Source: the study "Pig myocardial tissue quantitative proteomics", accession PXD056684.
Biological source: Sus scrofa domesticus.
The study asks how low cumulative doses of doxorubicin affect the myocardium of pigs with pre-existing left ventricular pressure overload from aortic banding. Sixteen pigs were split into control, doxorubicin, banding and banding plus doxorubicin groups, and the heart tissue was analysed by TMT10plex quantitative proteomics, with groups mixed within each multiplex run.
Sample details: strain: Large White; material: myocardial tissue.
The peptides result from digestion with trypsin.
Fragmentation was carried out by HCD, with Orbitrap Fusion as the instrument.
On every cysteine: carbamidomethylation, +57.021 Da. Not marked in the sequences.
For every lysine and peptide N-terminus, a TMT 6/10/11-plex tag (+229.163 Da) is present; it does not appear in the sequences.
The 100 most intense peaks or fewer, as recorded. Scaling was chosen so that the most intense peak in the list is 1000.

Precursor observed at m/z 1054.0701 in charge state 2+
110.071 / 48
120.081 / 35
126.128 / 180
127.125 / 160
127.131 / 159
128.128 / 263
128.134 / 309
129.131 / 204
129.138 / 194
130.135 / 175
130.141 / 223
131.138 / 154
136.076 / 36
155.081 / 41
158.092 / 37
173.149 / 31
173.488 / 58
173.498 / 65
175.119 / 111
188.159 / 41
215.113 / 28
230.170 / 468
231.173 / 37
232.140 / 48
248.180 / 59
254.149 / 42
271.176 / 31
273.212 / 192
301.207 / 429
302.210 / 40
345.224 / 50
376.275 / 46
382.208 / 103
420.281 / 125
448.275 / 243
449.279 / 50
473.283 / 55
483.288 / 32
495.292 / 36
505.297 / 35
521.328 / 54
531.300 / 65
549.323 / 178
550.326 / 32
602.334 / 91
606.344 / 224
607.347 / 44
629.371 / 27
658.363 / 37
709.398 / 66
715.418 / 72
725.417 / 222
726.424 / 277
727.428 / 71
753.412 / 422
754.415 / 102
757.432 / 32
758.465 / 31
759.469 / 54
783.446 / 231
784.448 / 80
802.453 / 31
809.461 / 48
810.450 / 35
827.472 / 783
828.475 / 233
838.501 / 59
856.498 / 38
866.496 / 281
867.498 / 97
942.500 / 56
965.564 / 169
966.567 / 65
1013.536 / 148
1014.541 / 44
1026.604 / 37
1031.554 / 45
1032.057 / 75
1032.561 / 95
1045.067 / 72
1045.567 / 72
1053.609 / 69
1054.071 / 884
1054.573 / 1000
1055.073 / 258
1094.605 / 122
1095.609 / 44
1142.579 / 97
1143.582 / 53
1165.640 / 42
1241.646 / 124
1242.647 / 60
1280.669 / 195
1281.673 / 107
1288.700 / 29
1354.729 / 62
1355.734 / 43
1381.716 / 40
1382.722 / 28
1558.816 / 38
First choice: AFTGFIVEADTPGVQIGR (prob. 0.99)
Mods: only the fixed ones; Calculated monoisotopic mass: 2106.1312 Da; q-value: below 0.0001; Measured neutral mass: 2106.126 Da; Order taken from the database: G13-V14
Peak identities:
m/z 120.081: F immonium
m/z 126.128: tag reporter
m/z 127.125: tag reporter
m/z 127.131: tag reporter
m/z 128.128: tag reporter
m/z 128.134: tag reporter
m/z 129.131: tag reporter
m/z 129.138: tag reporter
m/z 130.135: tag reporter
m/z 130.141: tag reporter
m/z 131.138: tag reporter
m/z 155.081: internal-PG
m/z 158.092: y1-NH3
m/z 175.119: y1
m/z 215.113: y2-NH3
m/z 230.170: cleaved tag
m/z 231.173: cleaved tag 13C
m/z 232.140: y2
m/z 254.149: internal-PGV
m/z 273.212: a1
m/z 301.207: b1
m/z 302.210: b1 13C
m/z 345.224: y3
m/z 382.208: internal-PGVQ
m/z 420.281: a2
m/z 448.275: b2
m/z 449.279: b2 13C
m/z 473.283: y4
m/z 495.292: internal-PGVQI
m/z 521.328: a3
m/z 549.323: b3
m/z 550.326: b3 13C
m/z 606.344: b4
m/z 607.347: b4 13C
m/z 629.371: y6
m/z 709.398: y7-NH3
m/z 725.417: a5
m/z 726.424: y7
m/z 727.428: y7 13C
m/z 753.412: b5
m/z 754.415: b5 13C
m/z 809.461: y8-H2O
m/z 810.450: y8-NH3
m/z 827.472: y8
m/z 828.475: y8 13C
m/z 838.501: a6
m/z 866.496: b6
m/z 867.498: b6 13C
m/z 942.500: y9
m/z 965.564: b7
m/z 966.567: b7 13C
m/z 1013.536: y10
m/z 1014.541: y10 13C
m/z 1045.067: precursor-H2O++
m/z 1045.567: precursor-H2O++ 13C
m/z 1054.071: precursor++
m/z 1054.573: precursor++ 13C
m/z 1055.073: precursor++ 13C2
m/z 1094.605: b8
m/z 1095.609: b8 13C
m/z 1142.579: y11
m/z 1143.582: y11 13C
m/z 1165.640: b9
m/z 1241.646: y12
m/z 1242.647: y12 13C
m/z 1280.669: b10
m/z 1281.673: b10 13C
m/z 1354.729: y13
m/z 1355.734: y13 13C
m/z 1381.716: b11
m/z 1382.722: b11 13C
m/z 1558.816: y15